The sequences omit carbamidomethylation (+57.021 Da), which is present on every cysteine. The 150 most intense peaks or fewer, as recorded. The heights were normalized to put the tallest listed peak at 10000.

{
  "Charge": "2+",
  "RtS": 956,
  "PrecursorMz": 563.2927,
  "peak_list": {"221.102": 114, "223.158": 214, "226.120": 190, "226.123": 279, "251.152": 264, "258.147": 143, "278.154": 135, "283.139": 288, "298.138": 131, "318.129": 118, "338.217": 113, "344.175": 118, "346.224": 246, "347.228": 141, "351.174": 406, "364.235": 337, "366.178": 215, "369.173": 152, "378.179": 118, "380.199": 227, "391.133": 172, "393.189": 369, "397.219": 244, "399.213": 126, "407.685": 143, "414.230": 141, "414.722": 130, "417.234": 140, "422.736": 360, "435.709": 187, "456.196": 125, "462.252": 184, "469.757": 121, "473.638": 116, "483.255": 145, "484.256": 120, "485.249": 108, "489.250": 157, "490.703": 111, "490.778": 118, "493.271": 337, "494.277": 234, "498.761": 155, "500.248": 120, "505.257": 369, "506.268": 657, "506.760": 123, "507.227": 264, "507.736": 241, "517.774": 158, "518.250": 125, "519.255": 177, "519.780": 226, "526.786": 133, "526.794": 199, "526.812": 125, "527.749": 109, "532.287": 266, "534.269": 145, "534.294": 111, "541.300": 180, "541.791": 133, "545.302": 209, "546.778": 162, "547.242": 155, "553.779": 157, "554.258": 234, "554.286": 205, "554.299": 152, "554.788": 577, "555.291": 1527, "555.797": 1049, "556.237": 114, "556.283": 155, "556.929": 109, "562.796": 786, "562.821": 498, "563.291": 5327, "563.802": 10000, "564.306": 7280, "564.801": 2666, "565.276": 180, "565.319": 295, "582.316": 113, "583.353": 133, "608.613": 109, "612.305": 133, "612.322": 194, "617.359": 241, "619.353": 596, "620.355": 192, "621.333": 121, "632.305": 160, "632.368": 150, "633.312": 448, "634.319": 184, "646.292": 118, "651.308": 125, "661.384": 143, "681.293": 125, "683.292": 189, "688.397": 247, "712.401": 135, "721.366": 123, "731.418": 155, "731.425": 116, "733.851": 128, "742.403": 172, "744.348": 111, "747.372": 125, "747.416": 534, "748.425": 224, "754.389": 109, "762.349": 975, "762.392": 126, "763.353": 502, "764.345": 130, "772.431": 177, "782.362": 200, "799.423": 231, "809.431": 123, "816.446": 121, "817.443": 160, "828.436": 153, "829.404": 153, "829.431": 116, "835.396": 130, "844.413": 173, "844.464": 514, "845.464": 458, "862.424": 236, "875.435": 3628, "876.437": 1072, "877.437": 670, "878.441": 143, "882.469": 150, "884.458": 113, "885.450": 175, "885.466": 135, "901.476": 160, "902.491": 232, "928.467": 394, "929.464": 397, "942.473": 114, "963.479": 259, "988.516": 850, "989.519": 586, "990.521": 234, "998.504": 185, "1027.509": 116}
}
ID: HLIEQGCIR
How sure: near certain
Chemical formula: C47H80N16O14S | Calculated mass: 1124.5761 Da | Precursor mass error: -4.6 ppm | Matched intensity: 28% | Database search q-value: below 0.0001 | Order not fixed by the main ion series: G6-R9
Peak assignments: a2 at 223.158 | b2 at 251.152 | b3-H2O at 346.224 | b3 at 364.235 | b4 at 493.271 | b4 isotope at 494.277 | y4 at 505.257 | p-H2O²⁺ at 554.286 | p-NH3²⁺ at 554.788 | p²⁺ at 563.291 | b5 at 621.333 | y5 at 633.312 | y5 isotope at 634.319 | y6-H2O at 744.348 | y6 at 762.349 | y6 isotope at 763.353 | y7 at 875.435 | y7 isotope at 876.437 | y7 2nd isotope at 877.437 | y7 3rd isotope at 878.441 | y8 at 988.516 | y8 isotope at 989.519 | y8 2nd isotope at 990.521

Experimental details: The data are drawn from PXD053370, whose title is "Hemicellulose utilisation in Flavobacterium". Origin (species): Flavobacterium sp. F52. Recorded for this sample: material: whole cells; medium: minimal A medium with glucose. Digestion was done with trypsin. Instrument: Orbitrap Fusion.